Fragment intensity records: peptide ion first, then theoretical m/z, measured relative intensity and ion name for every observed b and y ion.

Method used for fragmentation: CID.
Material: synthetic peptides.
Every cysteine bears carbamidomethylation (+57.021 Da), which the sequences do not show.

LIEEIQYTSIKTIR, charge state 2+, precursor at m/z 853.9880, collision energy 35
1) 288.203:2 <y2>
2) 356.218:6 <b3>
3) 389.251:15 <y3>
4) 485.261:24 <b4>
5) 491.290:1 <y8 2+>
6) 517.346:22 <y4>
7) 555.319:4 <y9 2+>
8) 598.345:7 <b5>
9) 611.861:14 <y10 2+>
10) 630.430:12 <y5>
11) 676.383:23 <y11 2+>
12) 710.390:1 <b12 2+>
13) 717.462:30 <y6>
14) 726.403:7 <b6>
15) 740.904:64 <y12 2+>
16) 797.446:14 <y13 2+>
17) 818.509:59 <y7>
18) 889.467:7 <b7>
19) 981.573:75 <y8>
20) 990.514:6 <b8>
21) 1077.546:2 <b9>
22) 1109.631:100 <y9>
23) 1190.630:2 <b10>
24) 1222.715:28 <y10>
25) 1318.725:1 <b11>
26) 1351.758:11 <y11>
27) 1419.773:4 <b12>
28) 1480.801:12 <y12>
29) 1532.857:4 <b13>
30) 1593.885:1 <y13>

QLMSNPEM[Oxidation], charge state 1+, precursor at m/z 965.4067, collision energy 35
1) 295.096:2 <y2>
2) 373.190:3 <b3>
3) 392.149:100 <y3>
4) 460.222:1 <b4>
5) 506.192:16 <y4>
6) 574.265:21 <b5>
7) 593.224:14 <y5>
8) 671.318:2 <b6>
9) 724.264:17 <y6>
10) 800.361:20 <b7>
11) 837.348:2 <y7>

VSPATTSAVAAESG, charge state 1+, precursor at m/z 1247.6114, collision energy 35
1) 434.188:1 <y5>
2) 456.245:1 <b5>
3) 533.257:1 <y6>
4) 557.293:1 <b6>
5) 604.294:1 <y7>
6) 644.325:2 <b7>
7) 691.326:2 <y8>
8) 715.362:17 <b8>
9) 792.373:2 <y9>
10) 814.430:37 <b9>
11) 885.468:34 <b10>
12) 893.421:2 <y10>
13) 956.505:45 <b11>
14) 964.458:1 <y11>
15) 1061.511:37 <y12>
16) 1085.547:100 <b12>
17) 1148.543:1 <y13>
18) 1172.579:54 <b13>